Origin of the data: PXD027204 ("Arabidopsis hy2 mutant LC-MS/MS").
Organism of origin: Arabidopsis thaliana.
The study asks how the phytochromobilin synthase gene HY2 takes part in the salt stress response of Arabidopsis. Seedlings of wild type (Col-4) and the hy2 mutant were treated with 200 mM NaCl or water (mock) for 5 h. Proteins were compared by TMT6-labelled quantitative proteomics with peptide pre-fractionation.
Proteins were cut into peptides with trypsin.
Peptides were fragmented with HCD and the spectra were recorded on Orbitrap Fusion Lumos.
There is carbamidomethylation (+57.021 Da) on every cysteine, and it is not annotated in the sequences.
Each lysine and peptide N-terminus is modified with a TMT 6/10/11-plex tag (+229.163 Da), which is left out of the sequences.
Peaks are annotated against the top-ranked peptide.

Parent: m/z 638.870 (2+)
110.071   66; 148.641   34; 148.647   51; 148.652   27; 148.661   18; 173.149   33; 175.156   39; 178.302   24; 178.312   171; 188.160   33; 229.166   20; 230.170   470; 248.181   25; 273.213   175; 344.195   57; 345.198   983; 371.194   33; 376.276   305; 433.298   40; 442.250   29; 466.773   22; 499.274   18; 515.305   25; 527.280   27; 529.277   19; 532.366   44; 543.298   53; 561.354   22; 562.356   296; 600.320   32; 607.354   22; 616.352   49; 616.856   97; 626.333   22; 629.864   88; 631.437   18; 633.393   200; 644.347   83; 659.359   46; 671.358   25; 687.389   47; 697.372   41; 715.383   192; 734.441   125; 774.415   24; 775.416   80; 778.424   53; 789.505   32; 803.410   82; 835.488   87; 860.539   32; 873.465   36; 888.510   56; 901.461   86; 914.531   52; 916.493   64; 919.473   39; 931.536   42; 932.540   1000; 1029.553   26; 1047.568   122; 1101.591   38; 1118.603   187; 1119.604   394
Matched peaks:
  230.17 intact tag
  345.20 b1
  371.19 int PTTA
  376.28 y1
  442.25 b2
  466.77 y6++
  515.31 a3
  543.30 b3
  562.36 y2
  616.35 a4
  626.33 b4-H2O
  629.86 p-H2O++
  633.39 y3
  644.35 b4
  687.39 a5
  697.37 b5-H2O
  715.38 b5
  734.44 y4
  835.49 y5
  873.47 a6
  901.46 b6
  914.53 y6-H2O
  932.54 y6
Peptide candidates:
1) DPTTAWK, probability 0.99
PTMs: only the fixed ones; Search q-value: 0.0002; Precursor neutral mass: 1275.725 Da